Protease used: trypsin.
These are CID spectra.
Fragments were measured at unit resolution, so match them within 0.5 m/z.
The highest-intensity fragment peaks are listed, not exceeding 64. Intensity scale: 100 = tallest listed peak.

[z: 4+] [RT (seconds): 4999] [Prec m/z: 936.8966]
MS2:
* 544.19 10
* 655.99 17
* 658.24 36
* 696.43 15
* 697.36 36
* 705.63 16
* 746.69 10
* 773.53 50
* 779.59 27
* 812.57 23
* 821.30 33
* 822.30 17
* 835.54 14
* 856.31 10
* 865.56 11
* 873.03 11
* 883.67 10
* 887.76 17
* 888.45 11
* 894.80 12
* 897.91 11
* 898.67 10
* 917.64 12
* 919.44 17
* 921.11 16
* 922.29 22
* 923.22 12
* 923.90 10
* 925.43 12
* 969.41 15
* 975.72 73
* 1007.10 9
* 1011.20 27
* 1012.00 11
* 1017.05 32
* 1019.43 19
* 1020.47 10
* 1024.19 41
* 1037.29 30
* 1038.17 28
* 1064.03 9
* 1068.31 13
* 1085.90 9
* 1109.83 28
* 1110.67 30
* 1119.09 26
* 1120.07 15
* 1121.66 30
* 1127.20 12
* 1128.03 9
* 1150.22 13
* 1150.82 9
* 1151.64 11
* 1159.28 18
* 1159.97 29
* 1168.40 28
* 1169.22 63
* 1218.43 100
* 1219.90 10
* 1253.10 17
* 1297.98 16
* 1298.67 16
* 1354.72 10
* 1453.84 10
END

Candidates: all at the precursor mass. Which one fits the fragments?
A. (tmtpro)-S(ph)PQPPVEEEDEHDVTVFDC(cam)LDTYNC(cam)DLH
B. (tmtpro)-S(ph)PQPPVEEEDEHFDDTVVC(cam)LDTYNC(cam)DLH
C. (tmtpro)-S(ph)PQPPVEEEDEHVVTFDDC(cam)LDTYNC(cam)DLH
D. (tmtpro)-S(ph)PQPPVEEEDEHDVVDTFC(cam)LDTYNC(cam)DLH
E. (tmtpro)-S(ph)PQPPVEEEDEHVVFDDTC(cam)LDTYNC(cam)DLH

(tmtpro)-S(ph)PQPPVEEEDEHFDDTVVC(cam)LDTYNC(cam)DLH, choice B.

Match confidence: 0.99
Peak identities:
ion	m/z
y4+	544.19
y5+	658.24
b4-H3PO4+	696.43
b3+	697.36
y6+	821.30
y6+ M+1	822.30
y7+	922.29
y7+ M+1	923.22
y25+++	1017.05
b15-H3PO4++ or y8-H2O+	1019.43
y8+	1037.29
b15++	1068.31
b16++	1119.09
y18++	1127.20
b17++	1168.40
b18-H3PO4++	1169.22
b18++	1218.43
b19++	1297.98
b20++	1354.72